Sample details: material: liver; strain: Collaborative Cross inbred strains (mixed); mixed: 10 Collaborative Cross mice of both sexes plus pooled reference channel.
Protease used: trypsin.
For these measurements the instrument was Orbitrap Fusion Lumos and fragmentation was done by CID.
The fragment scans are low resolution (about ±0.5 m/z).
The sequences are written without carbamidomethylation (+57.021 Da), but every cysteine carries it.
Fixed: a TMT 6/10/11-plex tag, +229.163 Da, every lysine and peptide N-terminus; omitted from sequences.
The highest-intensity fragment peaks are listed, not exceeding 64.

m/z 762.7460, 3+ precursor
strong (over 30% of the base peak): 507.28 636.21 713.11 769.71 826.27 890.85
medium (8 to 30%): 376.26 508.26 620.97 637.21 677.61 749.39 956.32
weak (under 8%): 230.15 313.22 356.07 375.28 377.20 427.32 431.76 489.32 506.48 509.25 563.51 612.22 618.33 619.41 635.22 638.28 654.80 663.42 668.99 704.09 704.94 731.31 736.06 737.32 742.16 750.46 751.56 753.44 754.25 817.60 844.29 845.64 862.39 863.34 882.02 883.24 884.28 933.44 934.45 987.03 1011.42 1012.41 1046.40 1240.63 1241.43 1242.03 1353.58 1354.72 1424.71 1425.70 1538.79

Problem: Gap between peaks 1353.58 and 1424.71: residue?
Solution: A difference of 71.13 is observed; it matches alanine (A), residue mass 71.04.

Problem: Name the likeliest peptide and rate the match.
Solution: YNGATFQNDIALIEMK
Probability: 99%

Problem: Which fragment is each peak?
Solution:
376.26	y1
377.20	y1 isotope
507.28	y2
508.26	y2 isotope
563.51	b8^2+
620.97	b9^2+
635.22	b4
636.21	y3
637.21	y3 isotope
677.61	b10^2+
713.11	b11^2+
731.31	y4-H2O
749.39	y4
750.46	y4 isotope
769.71	b12^2+
826.27	y12^2+ or b13^2+
862.39	y5
863.34	y5 isotope
883.24	b6
884.28	b6 isotope
890.85	y14^2+ or b14^2+
933.44	y6
934.45	y6 isotope
956.32	b15^2+
1011.42	b7
1353.58	b10
1424.71	b11

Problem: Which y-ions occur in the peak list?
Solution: y1, y2, y3, y4, y5 and y6.

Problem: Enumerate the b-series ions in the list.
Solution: b4, b6, b7, b8, b9, b10, b11, b12 and b15.

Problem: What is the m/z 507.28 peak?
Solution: You are looking at y2 at m/z 507.28, which corresponds to the last 2 residues (MK), charge 1+.